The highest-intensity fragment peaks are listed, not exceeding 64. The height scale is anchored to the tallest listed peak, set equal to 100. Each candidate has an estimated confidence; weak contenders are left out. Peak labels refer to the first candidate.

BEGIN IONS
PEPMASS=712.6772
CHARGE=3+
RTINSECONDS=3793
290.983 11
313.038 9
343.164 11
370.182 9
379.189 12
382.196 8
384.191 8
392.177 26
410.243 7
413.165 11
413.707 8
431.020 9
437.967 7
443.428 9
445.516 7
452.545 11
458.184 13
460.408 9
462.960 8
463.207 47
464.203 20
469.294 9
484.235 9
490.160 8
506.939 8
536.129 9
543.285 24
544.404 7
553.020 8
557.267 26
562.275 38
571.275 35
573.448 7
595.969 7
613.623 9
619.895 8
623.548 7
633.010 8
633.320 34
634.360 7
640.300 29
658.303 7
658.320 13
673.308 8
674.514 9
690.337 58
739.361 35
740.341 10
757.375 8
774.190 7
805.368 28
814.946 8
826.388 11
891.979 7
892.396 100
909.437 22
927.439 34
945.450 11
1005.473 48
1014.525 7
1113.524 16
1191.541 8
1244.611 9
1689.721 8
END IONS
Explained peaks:
mz,ion
392.177,y3
463.207,y4
562.275,y5
633.320,y6
690.337,y7
805.368,y8
892.396,y9
1005.473,y10
1191.541,y11
343.164,b3
458.184,b4
571.275,b5
658.303,b6
757.375,b7
945.450,b9
1244.611,b11
673.308,y7-NH3
640.300,b6-H2O
739.361,b7-H2O
826.388,b8-H2O
927.439,b9-H2O
1113.524,b10-H2O
Suggested sequence: [Carbamidomethyl]-IGDDLSVSTWLSDGAVAGC[Carbamidomethyl]R
Est. probability: 50%
Also possible: IGD[Carbamidomethyl]DLSVSTWLSDGAVAGC[Carbamidomethyl]R 10%
Neutral mass: 2135.010 Da

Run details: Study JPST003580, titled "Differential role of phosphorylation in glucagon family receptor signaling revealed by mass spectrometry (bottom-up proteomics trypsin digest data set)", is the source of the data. Source organism: Homo sapiens. The sample: strain: FreeStyle 293-F; material: cells; treatment: glucagon (1-29); dose: 1 µM; time: 10 min. The protease used was trypsin.